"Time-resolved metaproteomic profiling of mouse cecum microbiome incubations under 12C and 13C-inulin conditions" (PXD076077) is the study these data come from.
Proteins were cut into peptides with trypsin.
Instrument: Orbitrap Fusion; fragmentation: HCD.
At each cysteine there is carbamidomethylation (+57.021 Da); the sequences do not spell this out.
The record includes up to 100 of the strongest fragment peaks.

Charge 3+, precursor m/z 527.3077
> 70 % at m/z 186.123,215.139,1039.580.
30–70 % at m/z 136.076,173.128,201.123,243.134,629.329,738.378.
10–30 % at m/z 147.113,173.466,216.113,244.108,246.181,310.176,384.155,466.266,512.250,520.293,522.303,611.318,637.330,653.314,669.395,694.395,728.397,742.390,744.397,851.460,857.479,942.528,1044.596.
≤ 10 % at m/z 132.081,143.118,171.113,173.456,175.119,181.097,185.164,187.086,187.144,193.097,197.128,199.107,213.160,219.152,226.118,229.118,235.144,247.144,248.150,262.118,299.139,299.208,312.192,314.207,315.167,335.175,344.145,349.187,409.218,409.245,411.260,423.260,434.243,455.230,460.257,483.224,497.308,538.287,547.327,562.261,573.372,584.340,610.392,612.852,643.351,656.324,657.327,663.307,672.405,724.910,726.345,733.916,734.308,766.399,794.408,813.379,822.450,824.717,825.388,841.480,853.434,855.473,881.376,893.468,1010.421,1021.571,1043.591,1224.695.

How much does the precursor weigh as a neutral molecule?
Applying (m/z − 1.00728) × 3 yields 1578.901 Da.

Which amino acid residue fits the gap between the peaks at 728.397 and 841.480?
They sit 113.083 apart, and that matches leucine or isoleucine (L/I) (residue mass 113.084).

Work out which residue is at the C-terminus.
Lysine, K.

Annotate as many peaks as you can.
- immonium Y, 136.076
- y1, 147.113
- a2, 215.139
- b2, 243.134
- y2, 246.181
- int. IGK, 299.208
- int. PTL, 312.192
- int. TLV, 314.207
- y5(2+), 315.167
- int. YGY, 384.155
- y3, 409.245
- int. PTLV, 411.260
- y4, 466.266
- int. VYGY, 483.224
- y9(2+), 520.293
- y10(2+), 584.340
- y11(2+), 612.852
- y5, 629.329
- y12(2+), 669.395
- y13-H2O(2+), 724.910
- y6, 728.397
- y13(2+), 733.916
- y7, 841.480
- y8, 942.528
- y9-H2O, 1021.571
- y9, 1039.580
- y11, 1224.695

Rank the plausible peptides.
LEIGKPTLVYGYVK (confident, 99%)

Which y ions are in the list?
y1, y2, y3, y4, y5, y6, y7, y8, y9, y10, y11, y12 and y13.

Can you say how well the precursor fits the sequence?
The m/z calculates to 527.3080, so the error is -0.5 ppm.

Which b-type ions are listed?
b2.